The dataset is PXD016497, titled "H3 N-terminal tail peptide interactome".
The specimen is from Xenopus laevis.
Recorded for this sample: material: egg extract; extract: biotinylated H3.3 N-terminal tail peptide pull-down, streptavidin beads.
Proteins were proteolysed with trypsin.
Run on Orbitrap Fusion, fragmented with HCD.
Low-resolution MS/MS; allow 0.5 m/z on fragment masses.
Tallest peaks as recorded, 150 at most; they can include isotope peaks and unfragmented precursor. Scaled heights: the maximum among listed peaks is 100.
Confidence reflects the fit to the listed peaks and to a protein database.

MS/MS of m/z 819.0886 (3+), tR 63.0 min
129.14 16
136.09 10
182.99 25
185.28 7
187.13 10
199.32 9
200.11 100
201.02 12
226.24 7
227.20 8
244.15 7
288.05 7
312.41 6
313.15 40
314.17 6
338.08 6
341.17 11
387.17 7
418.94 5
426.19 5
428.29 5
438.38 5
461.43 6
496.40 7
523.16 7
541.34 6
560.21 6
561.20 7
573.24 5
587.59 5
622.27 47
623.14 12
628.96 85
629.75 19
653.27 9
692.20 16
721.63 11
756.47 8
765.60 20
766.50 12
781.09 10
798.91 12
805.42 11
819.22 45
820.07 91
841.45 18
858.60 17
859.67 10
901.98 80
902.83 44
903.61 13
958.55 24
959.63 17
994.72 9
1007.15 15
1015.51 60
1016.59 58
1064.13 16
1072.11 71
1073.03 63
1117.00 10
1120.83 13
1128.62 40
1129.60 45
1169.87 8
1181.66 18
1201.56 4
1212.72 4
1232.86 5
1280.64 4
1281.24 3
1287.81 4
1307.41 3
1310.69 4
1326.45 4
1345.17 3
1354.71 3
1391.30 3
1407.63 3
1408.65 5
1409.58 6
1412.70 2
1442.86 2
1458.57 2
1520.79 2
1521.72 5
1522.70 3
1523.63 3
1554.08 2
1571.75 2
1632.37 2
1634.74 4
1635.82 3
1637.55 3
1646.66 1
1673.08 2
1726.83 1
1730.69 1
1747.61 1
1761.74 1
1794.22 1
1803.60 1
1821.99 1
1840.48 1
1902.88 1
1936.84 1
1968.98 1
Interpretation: AQIINISWSADHRIIDGATMSR - very high
Chemical formula: C105H171N33O33S
Precursor error: +0.1 ppm
Cleavages seen: 11 of 21
Neutral mass: 2454.244 Da
Residues whose order the peaks leave open: A1-Q2, A10-D11, R13-D16, G17-R22
Peak labels: 182.99 (b2-NH3), 200.11 (b2), 244.15 (y2-H2O), 313.15 (b3), 426.19 (b4), 560.21 (y10++), 622.27 (y6), 623.14 (y6 isotope), 628.96 (y11++), 653.27 (b6), 721.63 (y13++), 756.47 (y14-H2O++), 765.60 (y14++), 858.60 (y15++), 901.98 (y16++), 958.55 (y17++), 1015.51 (y18++), 1072.11 (y19++), 1128.62 (y20++), 1181.66 (b11-H2O), 1354.71 (y12-NH3)